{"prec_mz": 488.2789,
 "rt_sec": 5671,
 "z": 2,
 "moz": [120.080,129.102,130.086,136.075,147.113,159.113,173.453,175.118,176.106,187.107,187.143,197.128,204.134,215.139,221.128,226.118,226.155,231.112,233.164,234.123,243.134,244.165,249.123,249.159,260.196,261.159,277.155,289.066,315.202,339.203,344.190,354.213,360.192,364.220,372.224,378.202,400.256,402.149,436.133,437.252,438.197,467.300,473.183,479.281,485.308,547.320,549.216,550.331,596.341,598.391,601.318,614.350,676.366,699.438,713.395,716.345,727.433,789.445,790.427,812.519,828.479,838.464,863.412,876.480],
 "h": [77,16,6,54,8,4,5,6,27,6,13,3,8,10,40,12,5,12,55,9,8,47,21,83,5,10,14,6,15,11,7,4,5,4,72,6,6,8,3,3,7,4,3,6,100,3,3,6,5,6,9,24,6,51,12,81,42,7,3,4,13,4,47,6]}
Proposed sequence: FTLEIPAGK
Reliability: 99%
Cleavages seen: 7 of 8
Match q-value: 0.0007
Observed mass: 974.543 Da
Ion assignments:
- imm F, 120.080
- y1-H2O, 129.102
- y1-NH3, 130.086
- y1, 147.113
- y2-NH3, 187.107
- y2, 204.134
- a2, 221.128
- internal PAG, 226.118
- b2-H2O, 231.112
- b2, 249.123
- internal IPAG, 339.203
- y4-H2O, 354.213
- y7++, 364.220
- y4, 372.224
- y5, 485.308
- y6-H2O, 596.341
- y6, 614.350
- y7, 727.433
- y8, 828.479

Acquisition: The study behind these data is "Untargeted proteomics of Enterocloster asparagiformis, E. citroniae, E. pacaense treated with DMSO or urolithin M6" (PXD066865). Experimental condition: material: cell lysate; treatment: vehicle (DMSO); time: 4 h. The digesting enzyme was trypsin. Data were collected on Orbitrap Fusion.